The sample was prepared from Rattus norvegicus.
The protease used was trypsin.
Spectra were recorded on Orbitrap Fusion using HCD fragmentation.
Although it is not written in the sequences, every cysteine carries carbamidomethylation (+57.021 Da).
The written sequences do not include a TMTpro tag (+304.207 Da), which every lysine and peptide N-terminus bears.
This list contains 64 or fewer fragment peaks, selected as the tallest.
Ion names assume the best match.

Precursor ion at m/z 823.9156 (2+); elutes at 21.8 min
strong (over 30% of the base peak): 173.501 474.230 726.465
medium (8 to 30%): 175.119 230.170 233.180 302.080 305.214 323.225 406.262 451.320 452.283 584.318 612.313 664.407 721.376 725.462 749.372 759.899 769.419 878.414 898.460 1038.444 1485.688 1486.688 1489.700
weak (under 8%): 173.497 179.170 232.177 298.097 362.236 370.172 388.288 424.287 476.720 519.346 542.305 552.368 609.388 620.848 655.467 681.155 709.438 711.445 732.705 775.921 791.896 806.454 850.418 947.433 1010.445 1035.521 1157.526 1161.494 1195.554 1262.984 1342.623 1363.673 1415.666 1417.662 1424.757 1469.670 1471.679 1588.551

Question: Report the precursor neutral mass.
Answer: Using (m/z − 1.00728) × 2, the mass is 1645.817 Da.

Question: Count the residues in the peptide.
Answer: It has 8 residues.

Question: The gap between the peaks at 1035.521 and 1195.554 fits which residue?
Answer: Gap 160.033: cysteine (C) with carbamidomethylation, residue mass 160.031.

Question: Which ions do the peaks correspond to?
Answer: 305.214 = whole tag; 424.287 = a_1; 451.320 = y_1; 452.283 = b_1; 552.368 = y_2; 584.318 = a_2; 609.388 = y_3; 612.313 = b_2; 721.376 = a_3; 749.372 = b_3; 769.419 = y_4; 850.418 = a_4; 878.414 = b_4; 898.460 = y_5; 1010.445 = a_5; 1035.521 = y_6; 1038.444 = b_5; 1195.554 = y_7

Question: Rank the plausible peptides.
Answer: FCHECGTK, 99%

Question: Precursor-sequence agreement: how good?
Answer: Since the calculated m/z is 823.9174, the error works out to -2.1 ppm.

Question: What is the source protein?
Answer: Zinc finger C2HC domain-containing protein 1A (Zc2hc1a, A0A8I6AU51), residues 360 to 367.

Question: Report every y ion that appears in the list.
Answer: y1, y2, y3, y4, y5, y6 and y7.